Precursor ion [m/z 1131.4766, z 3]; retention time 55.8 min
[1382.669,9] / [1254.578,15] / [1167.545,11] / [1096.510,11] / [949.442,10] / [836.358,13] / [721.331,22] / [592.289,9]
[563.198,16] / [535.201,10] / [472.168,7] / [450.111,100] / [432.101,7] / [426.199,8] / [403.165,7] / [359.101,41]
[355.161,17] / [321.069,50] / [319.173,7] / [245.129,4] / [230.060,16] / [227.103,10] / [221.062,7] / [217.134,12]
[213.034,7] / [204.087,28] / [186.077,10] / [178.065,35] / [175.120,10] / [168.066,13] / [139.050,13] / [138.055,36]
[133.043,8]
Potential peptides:
#1 C[Carbamidomethyl]C[Carbamidomethyl]ELPFPEQAC[Carbamidomethyl]C[Carbamidomethyl]AEEEKSAFIDELC[Carbamidomethyl]GSR (fairly high)
Elemental formula: C139H214N38O51S5 | Intensity explained: 63% | Protein: Extracellular matrix protein 1 (ECM1, F6QYS3) | Residues: 471-498 | Order taken from the database: P5-E16, L24-C25, G26-S27
Interpreted peaks: a1 at 133.04; y1 at 175.12; internal-PF-CO at 217.13; internal-PE at 227.10; internal-PF at 245.13; y3 at 319.17; b2 at 321.07; internal-PEQ at 355.16; internal-C[Carbamidomethyl]EL at 403.17; internal-PEQA at 426.20; b3-H2O at 432.10; b3 at 450.11; a4 at 535.20; b4 at 563.20; y5 at 592.29; y6 at 721.33; y7 at 836.36; y8 at 949.44; y9 at 1096.51; y10 at 1167.55; y11 at 1254.58; y12 at 1382.67

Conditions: The sample was taken from Equus caballus. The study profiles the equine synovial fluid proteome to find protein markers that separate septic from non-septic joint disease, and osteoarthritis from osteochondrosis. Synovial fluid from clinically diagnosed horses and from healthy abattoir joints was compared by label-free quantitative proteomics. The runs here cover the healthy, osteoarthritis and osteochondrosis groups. The sample: material: synovial fluid; health: healthy; collection: post mortem, abattoir; extract: ProteoMiner low-abundance protein enrichment, on-bead tryptic digest. The proteins underwent trypsin digestion. Instrument: Q Exactive.